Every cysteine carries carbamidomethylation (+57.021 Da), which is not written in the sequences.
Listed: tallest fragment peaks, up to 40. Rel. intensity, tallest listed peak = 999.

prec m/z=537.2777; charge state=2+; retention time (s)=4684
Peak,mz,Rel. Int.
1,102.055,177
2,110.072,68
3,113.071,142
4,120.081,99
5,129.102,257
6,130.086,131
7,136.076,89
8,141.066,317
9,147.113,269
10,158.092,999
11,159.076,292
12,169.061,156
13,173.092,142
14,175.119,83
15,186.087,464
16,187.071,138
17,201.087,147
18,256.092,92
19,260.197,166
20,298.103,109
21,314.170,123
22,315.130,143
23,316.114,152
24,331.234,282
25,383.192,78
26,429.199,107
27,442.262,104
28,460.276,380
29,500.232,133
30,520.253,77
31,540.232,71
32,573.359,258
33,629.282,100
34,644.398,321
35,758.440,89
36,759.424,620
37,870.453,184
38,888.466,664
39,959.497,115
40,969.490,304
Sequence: NAES(fo)AIEALK
Certainty: very likely
PTMs: formylation on S4 | Molecular formula: C45H76N12O18 | Precursor error: +0.7 ppm | Matched intensity: 80% | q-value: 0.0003 | From protein: Sarcoplasmic/endoplasmic reticulum calcium ATPase 3 (Atp2a3, Q64518) | Protein positions: 111-120 | Taxon: Mus musculus | Residues the ladder does not order: none
Identified fragments: 147.11 [y1 +K]; 260.20 [y2 +L]; 331.23 [y3 +A]; 460.28 [y4 +E]; 573.36 [y5 +I]; 644.40 [y6 +A]; 759.42 [y7 +S(fo)]; 888.47 [y8 +E]; 959.50 [y9 +A]; 186.09 [b2 +NA]; 315.13 [b3 +E]; 129.10 [y1-H2O]; 130.09 [y1-NH3]; 442.26 [y4-H2O]; 870.45 [y8-H2O]; 169.06 [b2-NH3]; 298.10 [b3-NH3]; 158.09 [a2]; 159.08 [internal S(fo)A-CO]; 173.09 [internal AE-CO]; 187.07 [internal S(fo)A]; 201.09 [internal AE]; 314.17 [internal AIE]; 316.11 [internal AES(fo)]; 429.20 [internal ES(fo)AI]; 102.06 [immonium E]

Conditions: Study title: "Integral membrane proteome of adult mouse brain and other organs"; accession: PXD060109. Derived from Mus musculus. Recorded for this sample: genotype: wild type; material: skeletal muscle; extract: integral membrane fraction (carbonate-extracted); time: adult. Proteins were cut into peptides with trypsin.